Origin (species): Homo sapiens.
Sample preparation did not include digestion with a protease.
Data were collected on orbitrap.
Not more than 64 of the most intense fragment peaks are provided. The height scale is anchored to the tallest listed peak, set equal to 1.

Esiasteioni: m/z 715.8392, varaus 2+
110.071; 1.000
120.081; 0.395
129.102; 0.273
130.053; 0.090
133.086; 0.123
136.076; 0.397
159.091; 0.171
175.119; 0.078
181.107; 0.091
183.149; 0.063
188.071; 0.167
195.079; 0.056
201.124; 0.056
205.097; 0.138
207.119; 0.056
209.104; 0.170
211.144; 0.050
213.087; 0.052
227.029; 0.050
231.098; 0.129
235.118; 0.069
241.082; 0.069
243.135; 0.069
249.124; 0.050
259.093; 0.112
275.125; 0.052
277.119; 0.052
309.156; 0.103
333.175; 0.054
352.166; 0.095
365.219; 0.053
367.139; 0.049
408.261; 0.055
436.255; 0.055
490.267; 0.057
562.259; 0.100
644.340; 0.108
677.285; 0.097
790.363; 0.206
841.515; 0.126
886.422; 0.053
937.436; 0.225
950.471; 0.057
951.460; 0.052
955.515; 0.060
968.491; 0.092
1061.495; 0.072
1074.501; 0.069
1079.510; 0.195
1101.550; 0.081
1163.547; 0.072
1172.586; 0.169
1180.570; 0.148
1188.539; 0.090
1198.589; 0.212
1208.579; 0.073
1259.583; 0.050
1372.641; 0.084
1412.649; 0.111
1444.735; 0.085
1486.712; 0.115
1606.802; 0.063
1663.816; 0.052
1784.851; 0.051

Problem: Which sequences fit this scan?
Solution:
* EEASKRSYQFW (99%)

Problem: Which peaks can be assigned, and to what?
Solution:
- imm(F), 120.081
- imm(Y), 136.076
- imm(W), 159.091
- y1, 205.097
- a2, 231.098
- b2-H2O, 241.082
- b2, 259.093
- y2, 352.166
- y6, 886.422
- b8, 951.460
- b9-H2O, 1061.495
- b9, 1079.510
- y8, 1101.550
- y9, 1172.586
- b10-H2O, 1208.579

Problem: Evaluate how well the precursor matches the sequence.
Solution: Calc. m/z 715.8386, error +0.9 ppm.

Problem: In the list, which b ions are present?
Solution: b2, b8 and b9.